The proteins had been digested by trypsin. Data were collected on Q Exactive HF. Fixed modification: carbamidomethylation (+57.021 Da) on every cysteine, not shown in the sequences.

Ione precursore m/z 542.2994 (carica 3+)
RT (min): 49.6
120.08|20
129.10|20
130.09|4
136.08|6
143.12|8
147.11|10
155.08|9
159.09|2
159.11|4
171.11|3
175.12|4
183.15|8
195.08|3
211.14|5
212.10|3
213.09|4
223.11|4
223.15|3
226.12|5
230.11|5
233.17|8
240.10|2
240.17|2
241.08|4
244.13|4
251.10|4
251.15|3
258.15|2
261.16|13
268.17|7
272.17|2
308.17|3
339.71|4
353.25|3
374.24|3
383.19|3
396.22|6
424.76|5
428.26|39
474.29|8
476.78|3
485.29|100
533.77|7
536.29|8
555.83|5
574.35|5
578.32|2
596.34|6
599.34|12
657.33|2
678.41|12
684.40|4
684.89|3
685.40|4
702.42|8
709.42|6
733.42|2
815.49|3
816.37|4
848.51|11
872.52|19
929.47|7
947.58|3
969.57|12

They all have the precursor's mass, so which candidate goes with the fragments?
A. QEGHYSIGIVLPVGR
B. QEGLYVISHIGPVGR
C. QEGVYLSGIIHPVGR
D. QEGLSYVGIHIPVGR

QEGLSYVGIHIPVGR, choice D. The counts of b and y ions that match are 3 for A, 5 for B, 7 for C and 10 for D.

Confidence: near certain
What each peak is:
Y immonium	136.08
y1	175.12
a2	230.11
b2-H2O	240.10
b2-NH3	241.08
int(GLS)	258.15
int(GIH)	308.17
y6²⁺	339.71
y8²⁺	424.76
y4	428.26
y9²⁺	474.29
b10-H2O²⁺	533.77
parent-H2O³⁺	536.29
y10²⁺	555.83
y11²⁺	599.34
y6	678.41
y8	848.51
b9-H2O	929.47
y9	947.58